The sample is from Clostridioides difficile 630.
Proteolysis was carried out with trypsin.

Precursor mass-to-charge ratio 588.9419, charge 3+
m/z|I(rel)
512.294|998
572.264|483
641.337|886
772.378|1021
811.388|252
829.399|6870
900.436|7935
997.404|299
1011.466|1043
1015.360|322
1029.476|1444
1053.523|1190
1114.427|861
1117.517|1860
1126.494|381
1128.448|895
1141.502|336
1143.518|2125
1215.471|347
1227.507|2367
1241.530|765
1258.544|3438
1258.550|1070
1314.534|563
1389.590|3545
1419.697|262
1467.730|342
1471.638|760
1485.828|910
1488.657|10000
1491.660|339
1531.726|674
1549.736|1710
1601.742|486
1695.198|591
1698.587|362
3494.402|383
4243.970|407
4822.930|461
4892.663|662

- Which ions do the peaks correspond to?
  [(512.294, "y4"), (572.264, "y10(2+)"), (641.337, "y5"), (772.378, "y6"), (811.388, "y7-H2O"), (829.399, "y7"), (900.436, "y8"), (1011.466, "y9-H2O"), (1029.476, "y9"), (1126.494, "y10-NH3"), (1143.518, "y10"), (1241.530, "y11-NH3"), (1258.550, "y11"), (1389.590, "y12"), (1471.638, "y13-NH3"), (1488.657, "y13"), (1601.742, "y14")]

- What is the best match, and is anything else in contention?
  - YLVMDNEAGMEHLSR [0.99]

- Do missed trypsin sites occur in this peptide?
  No missed cleavages.

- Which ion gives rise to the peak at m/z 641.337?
  That peak, m/z 641.337, is y5: the last 5 residues (EHLSR), charge 1+.

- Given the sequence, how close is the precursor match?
  With a calculated m/z of 588.9396, the error comes to +3.8 ppm.